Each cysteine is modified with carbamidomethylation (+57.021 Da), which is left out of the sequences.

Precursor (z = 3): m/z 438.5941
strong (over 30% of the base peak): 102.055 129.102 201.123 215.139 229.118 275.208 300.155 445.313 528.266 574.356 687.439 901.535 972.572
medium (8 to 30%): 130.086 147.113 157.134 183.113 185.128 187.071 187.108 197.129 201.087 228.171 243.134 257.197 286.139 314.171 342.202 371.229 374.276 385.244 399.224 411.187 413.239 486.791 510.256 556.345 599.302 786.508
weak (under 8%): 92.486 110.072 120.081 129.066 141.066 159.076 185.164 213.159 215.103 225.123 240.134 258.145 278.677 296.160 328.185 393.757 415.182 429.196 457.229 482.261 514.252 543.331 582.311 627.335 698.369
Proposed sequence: EGLEGLVLKDLK (prob. 90%)
Modifications: none
Formula: C59H104N14O19
Calculated mass: 1312.7602 Da
Error: +0.2 ppm
Intensity explained: 21%
Bond coverage: 6 of 11
From protein: DNA ligase (lig3, A0A8C4HKV2)
Protein positions: 654-665
Species: Dicentrarchus labrax
Neutral mass: 1312.760 Da
Order not shown by the fragments: E1-G2, G5-L6, L8-L11
Fragment assignments: 102.055: a1; 129.102: y1-18; 130.086: y1-17; 147.113: y1; 159.076: a2; 187.071: b2; 300.155: b3; 411.187: b4-18; 429.196: b4; 599.302: b6; 698.369: b7

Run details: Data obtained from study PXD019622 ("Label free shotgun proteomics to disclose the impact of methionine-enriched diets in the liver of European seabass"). The specimen is from Dicentrarchus labrax. The sample: material: liver; time: 85 days of feeding. Protease used: trypsin. Mass spectrometer used: Q Exactive.